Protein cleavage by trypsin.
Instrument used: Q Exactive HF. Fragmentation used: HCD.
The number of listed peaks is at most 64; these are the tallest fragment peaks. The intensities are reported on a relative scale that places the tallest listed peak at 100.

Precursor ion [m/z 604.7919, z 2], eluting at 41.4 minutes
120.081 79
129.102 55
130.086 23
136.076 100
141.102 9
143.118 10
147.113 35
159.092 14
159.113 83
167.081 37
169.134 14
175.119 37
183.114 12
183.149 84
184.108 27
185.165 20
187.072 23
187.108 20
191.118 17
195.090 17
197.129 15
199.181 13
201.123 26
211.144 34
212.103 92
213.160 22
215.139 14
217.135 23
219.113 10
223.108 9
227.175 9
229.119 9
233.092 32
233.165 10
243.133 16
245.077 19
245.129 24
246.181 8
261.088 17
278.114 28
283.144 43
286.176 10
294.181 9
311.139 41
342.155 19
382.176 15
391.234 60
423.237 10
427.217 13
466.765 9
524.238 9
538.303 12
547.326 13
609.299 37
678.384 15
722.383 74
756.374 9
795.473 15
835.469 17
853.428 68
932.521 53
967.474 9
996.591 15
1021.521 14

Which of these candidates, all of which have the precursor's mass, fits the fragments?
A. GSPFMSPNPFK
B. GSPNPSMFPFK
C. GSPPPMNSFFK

GSPNPSMFPFK, option B.

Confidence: near certain, 99%
Peaks accounted for: 147.113 (y1+); 294.181 (y2+); 391.234 (y3+); 538.303 (y4+); 756.374 (y6+); 853.428 (y7+); 427.217 (y7++); 967.474 (y8+); 129.102 (y1-H2O+); 130.086 (y1-NH3+); 120.081 (F immonium)